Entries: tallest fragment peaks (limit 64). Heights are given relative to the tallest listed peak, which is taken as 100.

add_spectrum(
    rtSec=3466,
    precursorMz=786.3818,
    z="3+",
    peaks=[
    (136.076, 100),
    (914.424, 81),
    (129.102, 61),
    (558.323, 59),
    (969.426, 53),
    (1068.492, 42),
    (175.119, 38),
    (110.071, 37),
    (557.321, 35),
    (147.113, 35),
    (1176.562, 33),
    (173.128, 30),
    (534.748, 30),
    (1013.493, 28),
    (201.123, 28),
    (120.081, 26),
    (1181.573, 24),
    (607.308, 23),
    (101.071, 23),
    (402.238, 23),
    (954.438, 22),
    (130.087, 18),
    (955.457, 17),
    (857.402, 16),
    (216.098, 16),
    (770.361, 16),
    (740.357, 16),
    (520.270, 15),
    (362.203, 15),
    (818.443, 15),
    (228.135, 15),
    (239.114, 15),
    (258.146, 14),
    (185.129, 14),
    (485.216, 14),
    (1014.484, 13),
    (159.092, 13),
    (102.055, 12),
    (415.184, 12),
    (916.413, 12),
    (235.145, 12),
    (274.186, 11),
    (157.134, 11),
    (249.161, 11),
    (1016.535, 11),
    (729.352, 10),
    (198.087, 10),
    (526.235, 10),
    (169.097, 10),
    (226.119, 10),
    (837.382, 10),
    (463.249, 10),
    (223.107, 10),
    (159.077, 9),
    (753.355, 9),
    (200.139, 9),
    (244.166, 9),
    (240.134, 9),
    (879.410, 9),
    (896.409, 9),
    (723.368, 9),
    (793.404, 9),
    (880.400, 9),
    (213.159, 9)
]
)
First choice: THTGEESLNVIYVGSYSGTSQK
Confidence: 99%
Other candidates: none
Mods: none | Elemental formula: C101H157N27O38 | Calculated mass: 2356.1183 Da | Precursor mass error: +2.2 ppm | Matched intensity: 65% | Bond coverage: 14 of 21 | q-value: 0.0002 | Organism: Homo sapiens
Fragment annotation:
101.071 → imm Q
102.055 → imm E
110.071 → imm H
129.102 → y1-H2O
130.087 → y1-NH3
136.076 → imm Y
147.113 → y1
159.077 → internal TG
173.128 → internal SL-CO
198.087 → internal SQ-H2O
200.139 → internal LN-CO
201.123 → internal SL
213.159 → internal VI
216.098 → internal SQ
228.135 → internal LN
239.114 → b2
258.146 → y2-NH3
362.203 → y3
463.249 → y4
485.216 → b9++
520.270 → y5
526.235 → b5
534.748 → b10++
607.308 → y6
753.355 → y7-NH3
770.361 → y7
837.382 → b8-H2O
857.402 → y8
896.409 → y9-H2O
914.424 → y9
969.426 → b9
1013.493 → y10
1068.492 → b10
1176.562 → y11
1181.573 → b11

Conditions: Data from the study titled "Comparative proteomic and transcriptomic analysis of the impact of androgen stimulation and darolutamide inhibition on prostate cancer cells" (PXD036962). This sample is of Homo sapiens origin. Recorded for this sample: strain: VCaP; material: prostate cancer cell line. Peptides were produced with trypsin as the protease. Mass spectrometer: Q Exactive Plus. Fragmentation method: HCD.